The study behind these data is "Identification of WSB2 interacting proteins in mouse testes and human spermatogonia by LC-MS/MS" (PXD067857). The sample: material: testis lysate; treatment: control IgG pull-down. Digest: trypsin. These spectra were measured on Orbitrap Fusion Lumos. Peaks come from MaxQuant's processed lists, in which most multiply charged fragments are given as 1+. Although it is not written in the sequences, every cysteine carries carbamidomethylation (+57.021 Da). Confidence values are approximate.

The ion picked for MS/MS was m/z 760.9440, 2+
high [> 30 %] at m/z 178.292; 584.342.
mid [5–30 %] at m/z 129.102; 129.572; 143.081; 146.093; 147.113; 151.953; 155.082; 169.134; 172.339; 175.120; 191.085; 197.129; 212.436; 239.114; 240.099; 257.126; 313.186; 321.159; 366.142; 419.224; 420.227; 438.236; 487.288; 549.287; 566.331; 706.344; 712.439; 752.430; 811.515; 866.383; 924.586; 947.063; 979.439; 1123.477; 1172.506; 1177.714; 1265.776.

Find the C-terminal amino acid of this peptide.
K = lysine.

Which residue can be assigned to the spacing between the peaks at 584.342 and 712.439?
The observed gap, 128.097, agrees with the residue mass of lysine (K), 128.095.

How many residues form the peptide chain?
Residue count: 15.

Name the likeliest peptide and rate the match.
QQSGPVLVKPGPSVK
How sure: very strong, 99%
Next best: n/a

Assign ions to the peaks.
y6 584.342, y7 712.439, y6-H2O 566.331, internal PV-CO 169.134, b2-H2O 239.114, internal PGPSV 438.236, y1-H2O 129.102, y8 811.515, y12 1177.714, b2 257.126, internal PV 197.129, precursor-NH3++ 752.430, y9 924.586, y1 147.113, y5 487.288, b2-NH3 240.099, internal GP 155.082

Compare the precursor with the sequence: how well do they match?
The calculated value is m/z 760.9434, and the resulting error is +0.8 ppm.

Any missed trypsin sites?
It has none.